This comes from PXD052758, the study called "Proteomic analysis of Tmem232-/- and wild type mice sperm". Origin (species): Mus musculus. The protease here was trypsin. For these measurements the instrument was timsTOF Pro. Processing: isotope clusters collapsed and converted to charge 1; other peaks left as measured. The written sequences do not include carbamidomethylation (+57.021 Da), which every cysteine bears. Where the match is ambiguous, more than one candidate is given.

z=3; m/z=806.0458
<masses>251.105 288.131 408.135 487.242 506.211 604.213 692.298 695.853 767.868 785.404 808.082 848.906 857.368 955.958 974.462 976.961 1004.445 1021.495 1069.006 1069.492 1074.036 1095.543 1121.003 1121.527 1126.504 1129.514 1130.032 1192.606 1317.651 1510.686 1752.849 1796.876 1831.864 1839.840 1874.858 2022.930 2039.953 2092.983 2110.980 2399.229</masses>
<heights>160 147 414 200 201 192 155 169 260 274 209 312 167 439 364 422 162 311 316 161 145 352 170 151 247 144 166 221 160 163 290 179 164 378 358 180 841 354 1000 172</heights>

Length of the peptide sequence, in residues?
It has 21 residues.

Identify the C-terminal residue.
It is phenylalanine (F).

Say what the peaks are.
857.368: y(7)
1510.686: y(12)
1839.840: y(15) +SEL
976.961: y(16)^2 +L
2039.953: y(17) +S
2110.980: y(18) +A
1129.514: y(19)^2 +F
848.906: b(15)^2
955.958: b(17)^2 +VD
1069.006: b(19)^2 +PE
604.213: y(5)-NH3
2022.930: y(17)-NH3
2092.983: y(18)-H2O
1121.003: y(19)-NH3^2
288.131: b(3)-H2O

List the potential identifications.
GTFASLSELHCDKLHVDPENF [99%]

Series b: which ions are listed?
b15, b17 and b19.

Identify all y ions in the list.
y7, y12, y15, y16, y17, y18 and y19.

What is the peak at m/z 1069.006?
The identity of the m/z 1069.006 peak is b(19)^2: the first 19 residues (GTFASLSELHCDKLHVDPE), charge 2+.

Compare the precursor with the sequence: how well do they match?
m/z calculated: 806.0461. Resulting error: -0.4 ppm.